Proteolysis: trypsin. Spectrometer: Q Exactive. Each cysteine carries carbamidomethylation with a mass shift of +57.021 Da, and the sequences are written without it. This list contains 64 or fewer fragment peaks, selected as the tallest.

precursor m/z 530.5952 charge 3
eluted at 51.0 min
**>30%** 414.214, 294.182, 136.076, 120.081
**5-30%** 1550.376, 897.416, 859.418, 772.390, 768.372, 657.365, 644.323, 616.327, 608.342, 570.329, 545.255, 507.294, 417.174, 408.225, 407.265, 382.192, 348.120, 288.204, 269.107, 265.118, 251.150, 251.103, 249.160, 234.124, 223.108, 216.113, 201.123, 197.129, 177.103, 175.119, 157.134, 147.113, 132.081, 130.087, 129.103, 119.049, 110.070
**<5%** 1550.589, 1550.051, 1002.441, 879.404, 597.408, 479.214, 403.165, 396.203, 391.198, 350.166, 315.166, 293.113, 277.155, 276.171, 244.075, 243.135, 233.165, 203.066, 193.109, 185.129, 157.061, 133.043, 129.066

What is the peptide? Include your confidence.
YLHMVSSDSYLFK
Assignment confidence: 0.99

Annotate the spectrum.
{"110.070": "imm. H", "120.081": "imm. F", "129.103": "y1-H2O", "130.087": "y1-NH3", "136.076": "imm. Y", "147.113": "y1", "203.066": "int SD", "223.108": "int SY-CO", "249.160": "a2", "251.103": "int SY", "251.150": "int LH", "269.107": "int HM", "276.171": "y2-H2O", "277.155": "b2", "294.182": "y2", "382.192": "int LHM", "396.203": "b3-H2O", "407.265": "y3", "414.214": "b3", "479.214": "int DSYL", "545.255": "b4", "570.329": "y4", "616.327": "a5", "644.323": "b5", "657.365": "y5", "772.390": "y6", "859.418": "y7", "1002.441": "b9-H2O"}

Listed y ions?
y1, y2, y3, y4, y5, y6 and y7.

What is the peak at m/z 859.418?
mz=859.418; ion=y7; description=the last 7 residues (SDSYLFK), charge 1+

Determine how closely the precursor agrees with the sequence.
That is an error of +2.6 ppm, since the calculated m/z is 530.5938.

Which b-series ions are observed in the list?
b2, b3, b4 and b5.